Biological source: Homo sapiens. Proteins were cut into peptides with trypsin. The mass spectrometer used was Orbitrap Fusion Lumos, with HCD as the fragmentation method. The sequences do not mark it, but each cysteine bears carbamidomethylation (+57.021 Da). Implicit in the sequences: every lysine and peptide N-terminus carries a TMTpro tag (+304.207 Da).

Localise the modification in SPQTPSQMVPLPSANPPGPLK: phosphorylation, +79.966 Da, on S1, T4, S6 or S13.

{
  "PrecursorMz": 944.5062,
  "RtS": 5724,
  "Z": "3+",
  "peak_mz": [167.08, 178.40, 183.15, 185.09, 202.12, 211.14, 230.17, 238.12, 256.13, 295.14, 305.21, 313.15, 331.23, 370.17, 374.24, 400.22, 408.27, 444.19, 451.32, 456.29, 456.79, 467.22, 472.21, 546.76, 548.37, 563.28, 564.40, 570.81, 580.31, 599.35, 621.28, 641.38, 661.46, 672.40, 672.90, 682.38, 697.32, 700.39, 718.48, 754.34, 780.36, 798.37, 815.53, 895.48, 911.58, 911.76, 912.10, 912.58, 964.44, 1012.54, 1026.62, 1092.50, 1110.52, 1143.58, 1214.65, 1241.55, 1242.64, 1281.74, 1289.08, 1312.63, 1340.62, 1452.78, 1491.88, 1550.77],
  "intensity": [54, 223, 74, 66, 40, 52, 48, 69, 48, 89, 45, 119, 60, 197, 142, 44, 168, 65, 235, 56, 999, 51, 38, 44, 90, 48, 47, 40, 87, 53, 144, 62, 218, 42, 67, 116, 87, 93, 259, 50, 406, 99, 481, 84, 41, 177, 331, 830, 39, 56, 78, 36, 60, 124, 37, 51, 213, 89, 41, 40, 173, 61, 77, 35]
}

The modification is assigned to S1: S[+79.9663]PQTPSQMVPLPSANPPGPLK. S1 accounts for b1 at 472.21 and b3 at 697.32, which T4 cannot do. ion(s): b1 at 472.21, b3 at 697.32 and b4 at 798.37 | fits: S1 | does not fit: S6. Take b4 at 798.37, y10 at 1281.74 and b9 at 1340.62: this evidence fits S1 and not S13.

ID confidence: 99%
Ion assignments:
167.08,PS-H2O internal
183.15,PL-CO internal
185.09,PS internal
211.14,PL internal
238.12,PSA-H2O internal
256.13,PSA internal
295.14,PSQ-H2O internal
305.21,cleaved tag
313.15,PSQ internal
331.23,y3²⁺
370.17,PSAN internal
408.27,y5²⁺
444.19,PSQM internal
451.32,y1
456.79,y6²⁺
467.22,PSANP internal
472.21,b1
564.40,y2
580.31,PLPSAN internal
599.35,b3-H3PO4
641.38,y10²⁺
661.46,y3
697.32,b3
700.39,b4-H3PO4
718.48,y4
780.36,b4-H2O
798.37,b4
815.53,y5
912.58,y6
964.44,b6-H2O
1012.54,b7-H3PO4
1026.62,y7
1092.50,b7-H2O
1110.52,b7
1143.58,b8-H3PO4
1241.55,b8
1242.64,b9-H3PO4
1281.74,y10
1312.63,a9
1340.62,b9
1452.78,b11-H3PO4
1491.88,y12
1550.77,b11